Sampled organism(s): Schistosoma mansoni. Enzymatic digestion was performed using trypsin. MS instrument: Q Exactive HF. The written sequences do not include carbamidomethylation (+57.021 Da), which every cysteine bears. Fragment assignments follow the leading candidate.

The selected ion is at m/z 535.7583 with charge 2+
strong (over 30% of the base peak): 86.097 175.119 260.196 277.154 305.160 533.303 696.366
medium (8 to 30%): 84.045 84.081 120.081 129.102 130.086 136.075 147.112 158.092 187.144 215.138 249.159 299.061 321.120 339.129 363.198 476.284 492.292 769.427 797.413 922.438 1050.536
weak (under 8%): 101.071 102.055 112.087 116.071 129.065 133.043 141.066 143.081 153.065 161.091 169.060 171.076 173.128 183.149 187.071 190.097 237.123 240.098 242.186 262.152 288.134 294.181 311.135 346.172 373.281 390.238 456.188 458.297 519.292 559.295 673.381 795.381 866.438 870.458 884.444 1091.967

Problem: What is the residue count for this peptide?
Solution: It contains 10 residues.

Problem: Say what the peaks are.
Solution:
y_1: 175.119
y_2: 262.152
y_3: 363.198
y_4: 476.284
y_5: 533.303
y_6: 696.366
y_7: 797.413
y_8: 884.444
b_2: 187.071
y_1-17: 158.092
y_3-17: 346.172
y_8-18: 866.438
b_2-18: 169.060
a_1: 102.055
internal IT-28: 187.144
internal IT: 215.138
imm. E-18: 84.045
imm. L/I: 86.097
imm. R-17: 112.087
imm. Y: 136.075

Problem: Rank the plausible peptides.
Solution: EGSTYGITSR (very strong, 99%)